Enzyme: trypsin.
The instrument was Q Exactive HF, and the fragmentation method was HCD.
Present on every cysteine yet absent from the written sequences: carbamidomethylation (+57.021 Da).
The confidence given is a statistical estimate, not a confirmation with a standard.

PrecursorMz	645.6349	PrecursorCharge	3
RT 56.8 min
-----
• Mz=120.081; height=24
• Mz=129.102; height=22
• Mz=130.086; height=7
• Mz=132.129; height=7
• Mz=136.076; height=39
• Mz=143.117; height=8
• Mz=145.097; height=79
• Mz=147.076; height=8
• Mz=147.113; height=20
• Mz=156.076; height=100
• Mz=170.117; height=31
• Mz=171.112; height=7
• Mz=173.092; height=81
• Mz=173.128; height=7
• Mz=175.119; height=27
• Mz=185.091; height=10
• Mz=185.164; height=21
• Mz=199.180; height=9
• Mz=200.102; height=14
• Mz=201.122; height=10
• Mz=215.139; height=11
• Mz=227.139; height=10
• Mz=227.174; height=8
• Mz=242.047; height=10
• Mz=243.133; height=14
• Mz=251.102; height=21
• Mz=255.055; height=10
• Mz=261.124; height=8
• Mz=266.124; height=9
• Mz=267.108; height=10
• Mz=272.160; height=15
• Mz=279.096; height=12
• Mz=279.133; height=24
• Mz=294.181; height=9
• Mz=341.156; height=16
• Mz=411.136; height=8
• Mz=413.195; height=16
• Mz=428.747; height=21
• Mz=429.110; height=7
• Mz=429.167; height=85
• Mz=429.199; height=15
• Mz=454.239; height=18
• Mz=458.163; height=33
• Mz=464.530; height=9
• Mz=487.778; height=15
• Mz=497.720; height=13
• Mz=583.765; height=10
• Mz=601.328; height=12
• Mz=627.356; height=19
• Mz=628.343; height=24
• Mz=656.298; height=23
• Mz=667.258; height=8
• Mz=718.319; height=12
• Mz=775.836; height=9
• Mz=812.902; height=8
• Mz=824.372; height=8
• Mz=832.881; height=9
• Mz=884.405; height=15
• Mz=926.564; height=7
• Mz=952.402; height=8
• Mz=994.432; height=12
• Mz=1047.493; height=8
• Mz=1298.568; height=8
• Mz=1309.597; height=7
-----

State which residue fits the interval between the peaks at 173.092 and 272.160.
The separation is 99.068, consistent with valine (V) at residue mass 99.068.

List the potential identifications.
TAVIDHHNYDISDLGQH 0.99

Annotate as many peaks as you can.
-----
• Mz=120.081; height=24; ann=n/a
• Mz=129.102; height=22; ann=n/a
• Mz=130.086; height=7; ann=n/a
• Mz=132.129; height=7; ann=n/a
• Mz=136.076; height=39; ann=immonium Y
• Mz=143.117; height=8; ann=n/a
• Mz=145.097; height=79; ann=a2
• Mz=147.076; height=8; ann=n/a
• Mz=147.113; height=20; ann=n/a
• Mz=156.076; height=100; ann=y1
• Mz=170.117; height=31; ann=n/a
• Mz=171.112; height=7; ann=n/a
• Mz=173.092; height=81; ann=b2
• Mz=173.128; height=7; ann=n/a
• Mz=175.119; height=27; ann=n/a
• Mz=185.091; height=10; ann=n/a
• Mz=185.164; height=21; ann=n/a
• Mz=199.180; height=9; ann=n/a
• Mz=200.102; height=14; ann=n/a
• Mz=201.122; height=10; ann=n/a
• Mz=215.139; height=11; ann=n/a
• Mz=227.139; height=10; ann=n/a
• Mz=227.174; height=8; ann=n/a
• Mz=242.047; height=10; ann=n/a
• Mz=243.133; height=14; ann=n/a
• Mz=251.102; height=21; ann=n/a
• Mz=255.055; height=10; ann=n/a
• Mz=261.124; height=8; ann=n/a
• Mz=266.124; height=9; ann=y2-H2O
• Mz=267.108; height=10; ann=y2-NH3
• Mz=272.160; height=15; ann=b3
• Mz=279.096; height=12; ann=n/a
• Mz=279.133; height=24; ann=n/a
• Mz=294.181; height=9; ann=n/a
• Mz=341.156; height=16; ann=y3
• Mz=411.136; height=8; ann=n/a
• Mz=413.195; height=16; ann=n/a
• Mz=428.747; height=21; ann=n/a
• Mz=429.110; height=7; ann=n/a
• Mz=429.167; height=85; ann=n/a
• Mz=429.199; height=15; ann=n/a
• Mz=454.239; height=18; ann=y4
• Mz=458.163; height=33; ann=n/a
• Mz=464.530; height=9; ann=n/a
• Mz=487.778; height=15; ann=n/a
• Mz=497.720; height=13; ann=n/a
• Mz=583.765; height=10; ann=b10++
• Mz=601.328; height=12; ann=n/a
• Mz=627.356; height=19; ann=n/a
• Mz=628.343; height=24; ann=n/a
• Mz=656.298; height=23; ann=y6
• Mz=667.258; height=8; ann=n/a
• Mz=718.319; height=12; ann=y12++
• Mz=775.836; height=9; ann=y13++
• Mz=812.902; height=8; ann=n/a
• Mz=824.372; height=8; ann=n/a
• Mz=832.881; height=9; ann=n/a
• Mz=884.405; height=15; ann=y8
• Mz=926.564; height=7; ann=n/a
• Mz=952.402; height=8; ann=n/a
• Mz=994.432; height=12; ann=n/a
• Mz=1047.493; height=8; ann=n/a
• Mz=1298.568; height=8; ann=y11
• Mz=1309.597; height=7; ann=n/a
-----

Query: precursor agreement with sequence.
We calculate m/z 645.6379, so the error is -4.6 ppm.